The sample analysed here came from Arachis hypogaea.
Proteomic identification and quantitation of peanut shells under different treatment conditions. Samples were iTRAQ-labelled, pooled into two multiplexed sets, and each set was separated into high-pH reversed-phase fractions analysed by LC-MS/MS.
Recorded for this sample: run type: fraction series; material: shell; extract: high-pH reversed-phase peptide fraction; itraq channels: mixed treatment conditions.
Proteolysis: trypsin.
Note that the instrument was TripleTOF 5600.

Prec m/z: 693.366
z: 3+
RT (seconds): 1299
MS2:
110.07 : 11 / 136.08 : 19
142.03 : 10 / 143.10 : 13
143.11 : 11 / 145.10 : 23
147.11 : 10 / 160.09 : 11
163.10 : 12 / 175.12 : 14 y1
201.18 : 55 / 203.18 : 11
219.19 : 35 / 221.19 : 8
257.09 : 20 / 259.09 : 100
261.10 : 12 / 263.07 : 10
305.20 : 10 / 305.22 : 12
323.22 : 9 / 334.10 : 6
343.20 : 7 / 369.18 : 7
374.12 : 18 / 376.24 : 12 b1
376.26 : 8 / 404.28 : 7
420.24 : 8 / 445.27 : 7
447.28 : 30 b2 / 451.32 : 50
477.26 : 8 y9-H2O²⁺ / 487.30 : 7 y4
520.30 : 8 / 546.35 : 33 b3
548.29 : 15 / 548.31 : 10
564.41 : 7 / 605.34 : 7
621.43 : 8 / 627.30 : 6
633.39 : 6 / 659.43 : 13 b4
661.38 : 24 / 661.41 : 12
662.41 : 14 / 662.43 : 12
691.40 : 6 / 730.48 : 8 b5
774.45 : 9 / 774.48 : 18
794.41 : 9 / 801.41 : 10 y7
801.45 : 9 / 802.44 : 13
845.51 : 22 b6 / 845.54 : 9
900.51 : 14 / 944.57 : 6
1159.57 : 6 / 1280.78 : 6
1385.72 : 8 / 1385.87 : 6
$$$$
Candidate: (+304.21)-AAVLADM(+15.99)DAVGQEAQLR
Confidence: 0.99
Monoisotopic mass: 2077.0781 Da; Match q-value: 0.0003; Precursor neutral mass: 2077.076 Da; Order not shown by the fragments: M7-V10, G11-E13, A14-L16